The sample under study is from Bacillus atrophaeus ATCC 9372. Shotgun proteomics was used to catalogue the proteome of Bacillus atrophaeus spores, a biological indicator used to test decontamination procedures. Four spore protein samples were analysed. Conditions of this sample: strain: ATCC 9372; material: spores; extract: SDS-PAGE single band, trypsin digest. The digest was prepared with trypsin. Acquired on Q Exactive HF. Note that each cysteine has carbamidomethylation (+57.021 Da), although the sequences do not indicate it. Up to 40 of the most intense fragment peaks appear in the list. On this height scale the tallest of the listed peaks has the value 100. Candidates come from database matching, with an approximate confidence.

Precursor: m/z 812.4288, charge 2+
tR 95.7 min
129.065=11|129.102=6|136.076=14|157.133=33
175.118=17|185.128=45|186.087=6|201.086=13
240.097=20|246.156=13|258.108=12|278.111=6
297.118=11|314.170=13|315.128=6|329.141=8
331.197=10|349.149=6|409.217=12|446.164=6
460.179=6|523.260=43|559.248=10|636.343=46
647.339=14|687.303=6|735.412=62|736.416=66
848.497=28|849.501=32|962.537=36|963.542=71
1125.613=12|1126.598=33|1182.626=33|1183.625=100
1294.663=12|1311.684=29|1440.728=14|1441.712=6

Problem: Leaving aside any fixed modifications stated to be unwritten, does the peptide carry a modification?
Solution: No.

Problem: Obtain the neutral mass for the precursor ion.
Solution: 1622.843 Da, which is the difference m/z − 1.00728 multiplied by 2.

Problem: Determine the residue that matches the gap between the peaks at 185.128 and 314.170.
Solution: A gap of 129.042 fits glutamate (E), residue mass 129.043.

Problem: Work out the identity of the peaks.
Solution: 136.076 Y immonium, 157.133 a_2, 175.118 y_1, 185.128 b_2, 186.087 int QG, 201.086 int AE, 240.097 int EQ-H2O, 246.156 y_2, 258.108 int EQ, 278.111 int YN, 297.118 int EQG-H2O, 314.170 b_3, 315.128 int EQG, 349.149 int QGY, 409.217 y_3, 523.260 y_4, 636.343 y_5, 735.412 y_6, 848.497 y_7, 962.537 y_8, 1182.626 y_10

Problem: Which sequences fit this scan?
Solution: LAEQGYNIVINYAR
Confidence in the match: 99%

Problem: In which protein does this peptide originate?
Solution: Enoyl-(Acyl carrier protein) reductase (BATR1942_01895, A0ABN3Z9M9), residues 24 to 37.